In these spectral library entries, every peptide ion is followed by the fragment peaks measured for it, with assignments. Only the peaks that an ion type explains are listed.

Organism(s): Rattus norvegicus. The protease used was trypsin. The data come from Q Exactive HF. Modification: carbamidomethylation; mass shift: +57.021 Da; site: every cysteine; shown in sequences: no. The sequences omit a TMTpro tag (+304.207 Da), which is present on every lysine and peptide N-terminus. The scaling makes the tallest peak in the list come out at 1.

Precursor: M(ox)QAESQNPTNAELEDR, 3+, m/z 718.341
<peaks>
Peak: 171.113 / 0.050 "internal PT-CO";
Peak: 175.119 / 0.262 "y1";
Peak: 199.108 / 0.045 "internal PT";
Peak: 201.087 / 0.040 "internal AE";
Peak: 216.098 / 0.105 "internal SQ";
Peak: 290.146 / 0.124 "y2";
Peak: 305.215 / 0.089 "cleaved tag";
Peak: 419.189 / 0.048 "y3";
Peak: 452.250 / 0.197 "b1";
Peak: 516.310 / 0.062 "b2-CH4SO";
Peak: 532.273 / 0.141 "y4";
Peak: 580.309 / 0.319 "b2";
Peak: 587.351 / 0.054 "b3-CH4SO";
Peak: 623.352 / 0.041 "a3";
Peak: 651.346 / 0.456 "b3";
Peak: 661.317 / 0.131 "y5";
Peak: 716.390 / 0.137 "b4-CH4SO";
Peak: 732.353 / 0.208 "y6";
Peak: 780.389 / 0.332 "b4";
Peak: 803.422 / 0.053 "b5-CH4SO";
Peak: 829.370 / 0.051 "y7-NH3";
Peak: 846.395 / 0.361 "y7";
Peak: 849.409 / 0.064 "b5-H2O";
Peak: 867.419 / 0.121 "b5";
Peak: 931.487 / 0.045 "b6-CH4SO";
Peak: 947.443 / 0.254 "y8";
Peak: 995.479 / 0.080 "b6";
Peak: 1026.486 / 0.078 "y9-H2O";
Peak: 1027.475 / 0.070 "y9-NH3";
Peak: 1044.498 / 1.000 "y9";
Peak: 1109.522 / 0.107 "b7";
Peak: 1158.539 / 0.226 "y10";
Peak: 1373.630 / 0.052 "y12"
</peaks>
Chance of being right: 0.99

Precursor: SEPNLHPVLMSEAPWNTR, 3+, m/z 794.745
<peaks>
Peak: 110.071 / 0.726 "imm. H";
Peak: 169.134 / 0.107 "internal PV-CO";
Peak: 175.119 / 0.049 "y1";
Peak: 197.129 / 0.089 "internal PV";
Peak: 212.103 / 0.047 "internal PN";
Peak: 235.119 / 0.026 "internal HP";
Peak: 305.215 / 0.036 "cleaved tag";
Peak: 310.213 / 0.054 "internal PVL";
Peak: 392.247 / 0.030 "b1";
Peak: 521.289 / 0.204 "b2";
Peak: 656.318 / 0.056 "y5-NH3";
Peak: 673.343 / 0.118 "y5";
Peak: 704.391 / 0.030 "a4";
Peak: 732.386 / 0.492 "b4";
Peak: 744.380 / 0.157 "y6";
Peak: 817.475 / 0.208 "a5";
Peak: 845.469 / 0.607 "b5";
Peak: 873.420 / 0.051 "y7";
Peak: 954.534 / 0.116 "a6";
Peak: 960.454 / 0.211 "y8";
Peak: 982.528 / 0.230 "b6";
Peak: 1079.581 / 0.042 "b7";
Peak: 1091.495 / 0.258 "y9";
Peak: 1150.655 / 0.050 "a8";
Peak: 1178.650 / 0.077 "b8";
Peak: 1204.579 / 0.312 "y10";
Peak: 1291.735 / 0.055 "b9";
Peak: 1303.648 / 0.115 "y11";
Peak: 1382.688 / 0.019 "y12-H2O";
Peak: 1383.678 / 0.029 "y12-NH3";
Peak: 1400.701 / 1.000 "y12";
Peak: 1519.750 / 0.068 "y13-H2O";
Peak: 1537.759 / 0.078 "y13";
Peak: 1638.850 / 0.027 "b12";
Peak: 1709.897 / 0.025 "b13";
Peak: 1861.936 / 0.043 "y16"
</peaks>
Chance of being right: 0.99

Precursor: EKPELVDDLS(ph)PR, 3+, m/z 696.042
<peaks>
Peak: 175.119 / 0.257 "y1";
Peak: 255.145 / 0.076 "y2-NH3";
Peak: 272.171 / 1.000 "y2";
Peak: 305.214 / 0.117 "cleaved tag";
Peak: 341.193 / 0.053 "y3-H3PO4";
Peak: 434.256 / 0.180 "b1";
Peak: 454.276 / 0.792 "y4-H3PO4";
Peak: 569.303 / 0.373 "y5-H3PO4";
Peak: 684.330 / 0.070 "y6-H3PO4";
Peak: 783.396 / 0.060 "y7-H3PO4";
Peak: 838.564 / 0.061 "a2";
Peak: 866.557 / 0.205 "b2";
Peak: 896.481 / 0.130 "y8-H3PO4";
Peak: 1025.524 / 0.049 "y9-H3PO4";
Peak: 1092.652 / 0.183 "b4";
Peak: 1122.577 / 0.415 "y10-H3PO4";
Peak: 1205.735 / 0.184 "b5";
Peak: 1304.806 / 0.084 "b6";
Peak: 1419.832 / 0.254 "b7";
Peak: 1534.858 / 0.604 "b8";
Peak: 1554.878 / 0.144 "y11-H3PO4";
Peak: 1716.963 / 0.324 "b10-H3PO4"
</peaks>
Chance of being right: 0.99

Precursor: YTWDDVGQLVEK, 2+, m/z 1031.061
<peaks>
Peak: 305.215 / 0.251 "cleaved tag";
Peak: 440.283 / 0.195 "a1";
Peak: 451.320 / 0.504 "y1";
Peak: 468.278 / 0.517 "b1";
Peak: 518.189 / 0.037 "internal TWDD";
Peak: 541.331 / 0.044 "a2";
Peak: 551.316 / 0.033 "b2-H2O";
Peak: 562.352 / 0.056 "y2-H2O";
Peak: 569.326 / 0.300 "b2";
Peak: 580.363 / 0.524 "y2";
Peak: 679.432 / 0.397 "y3";
Peak: 727.411 / 0.096 "a3";
Peak: 737.396 / 0.037 "b3-H2O";
Peak: 755.406 / 0.134 "b3";
Peak: 792.516 / 0.327 "y4";
Peak: 870.432 / 0.436 "b4";
Peak: 903.551 / 0.044 "y5-NH3";
Peak: 920.578 / 0.096 "y5";
Peak: 967.452 / 0.032 "b5-H2O";
Peak: 977.596 / 0.541 "y6";
Peak: 985.460 / 1.000 "b5";
Peak: 1056.531 / 0.069 "a6";
Peak: 1076.665 / 0.331 "y7";
Peak: 1084.529 / 0.418 "b6";
Peak: 1141.550 / 0.224 "b7";
Peak: 1174.670 / 0.033 "y8-NH3";
Peak: 1191.692 / 0.274 "y8";
Peak: 1241.614 / 0.108 "a8";
Peak: 1251.602 / 0.042 "b8-H2O";
Peak: 1269.609 / 0.512 "b8";
Peak: 1306.720 / 0.187 "y9";
Peak: 1354.699 / 0.052 "a9";
Peak: 1364.682 / 0.037 "b9-H2O";
Peak: 1382.693 / 0.365 "b9";
Peak: 1464.742 / 0.029 "b10-NH3";
Peak: 1481.762 / 0.246 "b10";
Peak: 1492.800 / 0.130 "y10";
Peak: 1575.832 / 0.025 "y11-H2O";
Peak: 1593.847 / 0.197 "y11";
Peak: 1610.805 / 0.185 "b11"
</peaks>
Chance of being right: 0.99

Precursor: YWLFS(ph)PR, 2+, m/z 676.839
<peaks>
Peak: 112.087 / 0.038 "imm. R-NH3";
Peak: 120.081 / 0.247 "imm. F";
Peak: 136.076 / 0.127 "imm. Y";
Peak: 158.092 / 0.039 "y1-NH3";
Peak: 159.092 / 0.055 "imm. W";
Peak: 175.119 / 0.283 "y1";
Peak: 254.161 / 0.037 "y2-H2O";
Peak: 255.145 / 0.099 "y2-NH3";
Peak: 272.171 / 1.000 "y2";
Peak: 305.214 / 0.101 "cleaved tag";
Peak: 341.193 / 0.046 "y3-H3PO4";
Peak: 440.282 / 0.082 "a1";
Peak: 468.277 / 0.281 "b1";
Peak: 488.261 / 0.077 "y4-H3PO4";
Peak: 601.345 / 0.052 "y5-H3PO4";
Peak: 626.360 / 0.065 "a2";
Peak: 654.356 / 0.330 "b2";
Peak: 739.445 / 0.089 "a3";
Peak: 767.440 / 0.336 "b3";
Peak: 787.424 / 0.144 "y6-H3PO4";
Peak: 914.508 / 0.074 "b4";
Peak: 983.529 / 0.290 "b5-H3PO4"
</peaks>
Chance of being right: 0.99

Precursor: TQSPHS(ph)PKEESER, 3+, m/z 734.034
<peaks>
Peak: 110.071 / 0.083 "imm. H";
Peak: 175.119 / 0.369 "y1";
Peak: 305.213 / 0.111 "cleaved tag";
Peak: 391.193 / 0.259 "y3";
Peak: 520.236 / 0.239 "y4";
Peak: 621.353 / 0.194 "b3";
Peak: 624.328 / 0.228 "y8-H3PO4^2+";
Peak: 649.279 / 0.110 "y5";
Peak: 692.857 / 0.107 "y9-H3PO4^2+";
Peak: 741.389 / 0.349 "y10-H3PO4^2+";
Peak: 855.464 / 0.106 "b5";
Peak: 924.484 / 0.556 "b6-H3PO4";
Peak: 1178.633 / 1.000 "y7";
Peak: 1247.655 / 0.156 "y8-H3PO4";
Peak: 1384.707 / 0.095 "y9-H3PO4"
</peaks>
Chance of being right: 0.99